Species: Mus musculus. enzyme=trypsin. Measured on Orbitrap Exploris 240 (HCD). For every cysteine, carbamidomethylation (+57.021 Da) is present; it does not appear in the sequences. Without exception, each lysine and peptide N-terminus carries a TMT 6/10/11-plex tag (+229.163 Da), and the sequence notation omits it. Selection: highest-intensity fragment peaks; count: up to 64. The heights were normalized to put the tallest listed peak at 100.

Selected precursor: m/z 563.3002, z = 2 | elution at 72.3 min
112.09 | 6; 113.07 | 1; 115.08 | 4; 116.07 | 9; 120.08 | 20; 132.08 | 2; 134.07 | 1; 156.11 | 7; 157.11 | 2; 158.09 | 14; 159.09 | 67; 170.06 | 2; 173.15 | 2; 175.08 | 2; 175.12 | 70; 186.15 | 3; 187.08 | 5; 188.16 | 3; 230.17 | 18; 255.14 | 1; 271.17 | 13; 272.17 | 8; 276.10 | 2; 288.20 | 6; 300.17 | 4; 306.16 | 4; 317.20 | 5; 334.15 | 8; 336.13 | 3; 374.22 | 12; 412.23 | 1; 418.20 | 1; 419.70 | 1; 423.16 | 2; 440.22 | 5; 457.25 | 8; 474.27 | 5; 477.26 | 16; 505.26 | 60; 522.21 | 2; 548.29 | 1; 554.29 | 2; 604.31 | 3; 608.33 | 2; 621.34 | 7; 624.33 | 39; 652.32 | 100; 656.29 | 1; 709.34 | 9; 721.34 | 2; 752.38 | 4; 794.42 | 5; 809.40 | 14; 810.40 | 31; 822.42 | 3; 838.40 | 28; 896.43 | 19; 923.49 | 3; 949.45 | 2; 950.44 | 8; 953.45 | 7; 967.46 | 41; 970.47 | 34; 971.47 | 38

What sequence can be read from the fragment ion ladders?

Precursor m/z 563.3002, charge 2+, neutral mass 1124.586 Da.

y series, reading in from the C-terminus, initial value water plus a proton (19.018):
y1 175.12: +156.10 = R
y2 288.20: +113.08 = L/I
y3 474.27: +186.07 = W
y4 621.34: +147.07 = F
y5 752.38: +131.04 = M
y6 809.40: +57.02 = G
Delta mass, final y ion to intact peptide (MH+): 316.19 = S with the terminal +229.16

b fragments, read from the N-terminus, starting with one proton (1.007):
b1 317.20: +316.19 = S with the terminal +229.16
b2 374.22: +57.02 = G
b3 505.26: +131.04 = M
b4 652.32: +147.06 = F
b5 838.40: +186.08 = W
Going from the last b ion to the whole peptide (MH+ minus water): 269.18 = possibly L/I + R (order not shown)

Sequence matched: SGMFWLR (theoretical mass 1124.600 Da). The mass differences alone cannot distinguish L from I.

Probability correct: 99%
Annotation: b4 at 652.32; y1 at 175.12; W immonium at 159.09; b3 at 505.26; a4 at 624.33; a5 at 810.40; b5 at 838.40; F immonium at 120.08; whole tag at 230.17; a3 at 477.26; y6 at 809.40; y1-NH3 at 158.09; y2-NH3 at 271.17; b2 at 374.22; y3-NH3 at 457.25; int WL-CO at 272.17; int FW at 334.15; y4 at 621.34; y2 at 288.20; R-NH3 immonium at 112.09; y3 at 474.27; b1 at 317.20; int FW-CO at 306.16; y5 at 752.38; int WL at 300.17; int GMF at 336.13; y4-NH3 at 604.31; y1-H2O at 157.11; precursor-H2O++ at 554.29; int GMFW at 522.21